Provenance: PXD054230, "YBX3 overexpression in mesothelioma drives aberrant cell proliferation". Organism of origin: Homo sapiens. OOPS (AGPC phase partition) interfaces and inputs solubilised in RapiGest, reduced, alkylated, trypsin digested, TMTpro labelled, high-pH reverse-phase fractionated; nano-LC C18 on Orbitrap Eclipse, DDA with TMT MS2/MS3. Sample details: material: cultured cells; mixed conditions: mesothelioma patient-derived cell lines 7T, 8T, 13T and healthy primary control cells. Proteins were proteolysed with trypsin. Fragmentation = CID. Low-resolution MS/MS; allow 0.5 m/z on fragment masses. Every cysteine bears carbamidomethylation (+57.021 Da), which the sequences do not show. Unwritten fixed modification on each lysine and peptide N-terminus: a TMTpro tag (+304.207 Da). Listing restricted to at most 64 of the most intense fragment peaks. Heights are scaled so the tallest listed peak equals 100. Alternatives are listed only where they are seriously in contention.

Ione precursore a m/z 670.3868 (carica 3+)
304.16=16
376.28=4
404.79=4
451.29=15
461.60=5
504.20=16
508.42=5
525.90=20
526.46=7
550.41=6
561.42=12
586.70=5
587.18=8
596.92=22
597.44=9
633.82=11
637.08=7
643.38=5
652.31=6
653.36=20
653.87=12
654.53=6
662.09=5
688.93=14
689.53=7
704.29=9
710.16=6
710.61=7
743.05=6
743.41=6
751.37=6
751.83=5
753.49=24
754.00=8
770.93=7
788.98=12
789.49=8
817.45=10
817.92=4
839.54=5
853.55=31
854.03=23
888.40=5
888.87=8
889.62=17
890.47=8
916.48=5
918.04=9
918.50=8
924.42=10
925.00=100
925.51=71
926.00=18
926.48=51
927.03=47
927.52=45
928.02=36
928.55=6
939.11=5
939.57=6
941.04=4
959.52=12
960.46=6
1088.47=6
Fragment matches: 304.16: y(2), 376.28: b(1), 504.20: y(4), 525.90: b(4)^2, 561.42: b(5)^2, 596.92: b(6)^2, 653.36: b(7)^2, 688.93: b(8)^2, 704.29: y(6), 753.49: b(9)^2, 788.98: b(10)^2, 817.45: y(7) or y(12)^2, 853.55: b(11)^2, 888.40: y(8), 918.04: b(12)^2, 959.52: y(9), 960.46: y(9)+i, 1088.47: y(10)
Possible sequences:
1. AKLEAAIAEAEER (99%)
PTMs: only the fixed ones
Calculated monoisotopic mass: 2008.1450 Da
Intensity explained: 27%
Bonds covered: 11 of 12
Source protein: Keratin, type II cytoskeletal 7 (KRT7, P08729)
Species: Homo sapiens
Residues the ladder does not order: K2-L3